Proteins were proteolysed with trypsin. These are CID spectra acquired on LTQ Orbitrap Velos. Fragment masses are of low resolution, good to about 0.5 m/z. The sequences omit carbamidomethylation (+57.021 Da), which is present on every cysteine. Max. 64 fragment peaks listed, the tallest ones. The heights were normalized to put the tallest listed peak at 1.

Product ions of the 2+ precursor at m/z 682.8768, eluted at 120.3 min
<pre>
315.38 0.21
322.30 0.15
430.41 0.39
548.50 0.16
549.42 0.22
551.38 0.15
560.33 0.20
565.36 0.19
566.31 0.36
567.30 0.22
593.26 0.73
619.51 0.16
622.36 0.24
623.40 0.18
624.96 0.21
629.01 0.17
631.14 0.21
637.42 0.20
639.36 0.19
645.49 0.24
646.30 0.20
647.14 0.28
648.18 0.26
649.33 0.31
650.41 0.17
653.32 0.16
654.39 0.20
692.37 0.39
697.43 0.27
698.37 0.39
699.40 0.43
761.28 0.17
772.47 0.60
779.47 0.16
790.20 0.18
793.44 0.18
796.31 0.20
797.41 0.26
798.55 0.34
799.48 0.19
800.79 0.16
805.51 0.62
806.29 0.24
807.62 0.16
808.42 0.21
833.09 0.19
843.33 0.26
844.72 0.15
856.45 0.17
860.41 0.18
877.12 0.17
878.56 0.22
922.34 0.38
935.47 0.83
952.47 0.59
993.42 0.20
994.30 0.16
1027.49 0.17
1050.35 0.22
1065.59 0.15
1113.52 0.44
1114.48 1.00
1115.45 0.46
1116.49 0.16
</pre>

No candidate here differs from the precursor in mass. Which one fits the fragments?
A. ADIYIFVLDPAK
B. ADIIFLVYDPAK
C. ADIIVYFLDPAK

Answer: B
b and y ions matched in the spectrum: 6 for A, 12 for B and 7 for C.

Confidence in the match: 99%
Assignments: y4 430.41, b5 560.33, y5 593.26, y6 692.37, b7 772.47, y7 805.51, b8 935.47, y8 952.47, y9 1065.59